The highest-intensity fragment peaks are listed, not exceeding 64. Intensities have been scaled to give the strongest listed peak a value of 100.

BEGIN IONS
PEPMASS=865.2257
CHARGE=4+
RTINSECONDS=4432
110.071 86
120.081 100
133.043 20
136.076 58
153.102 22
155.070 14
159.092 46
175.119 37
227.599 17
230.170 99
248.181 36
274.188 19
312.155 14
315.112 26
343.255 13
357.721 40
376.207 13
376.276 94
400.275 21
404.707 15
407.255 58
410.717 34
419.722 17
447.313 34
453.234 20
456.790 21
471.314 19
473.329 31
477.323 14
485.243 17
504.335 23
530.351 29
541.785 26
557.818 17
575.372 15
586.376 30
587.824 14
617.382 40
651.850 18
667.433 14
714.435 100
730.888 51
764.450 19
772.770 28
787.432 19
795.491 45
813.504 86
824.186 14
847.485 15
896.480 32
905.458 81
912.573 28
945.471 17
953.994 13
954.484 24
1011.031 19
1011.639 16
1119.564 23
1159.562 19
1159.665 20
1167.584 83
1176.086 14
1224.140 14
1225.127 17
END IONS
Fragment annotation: 376.276 (y1 +K(tmt)), 447.313 (y2 +A), 953.994 (y15^2), 1167.584 (y19^2), 400.275 (b2 +(tmt)-VA), 586.376 (b4 +SV), 714.435 (b5 +Q), 813.504 (b6 +V), 912.573 (b7 +V), 1011.639 (b8 +V), 945.471 (y15-NH3^2), 795.491 (b6-H2O), 315.112 (int. PC(cam)G), 133.043 (immonium C(cam)), 230.170 (tag ion)
Best hit: (tmt)-VASVQVVVIPC(cam)GITNALSEEDREALMAK(tmt) (fairly confident, 90%)
Elemental formula: C144[13C]8H259N37[15N]2O47S2
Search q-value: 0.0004
From protein: Bifunctional glutamate/proline--tRNA ligase (Eprs1, Q8CGC7)

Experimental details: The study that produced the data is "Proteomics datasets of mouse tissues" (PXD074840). Sample from Mus musculus. Recorded for this sample: strain: C57BL/6N; sex: male and female mixed in TMT set. For digestion, trypsin was used. Instrument and fragmentation method: Orbitrap Exploris 240, HCD.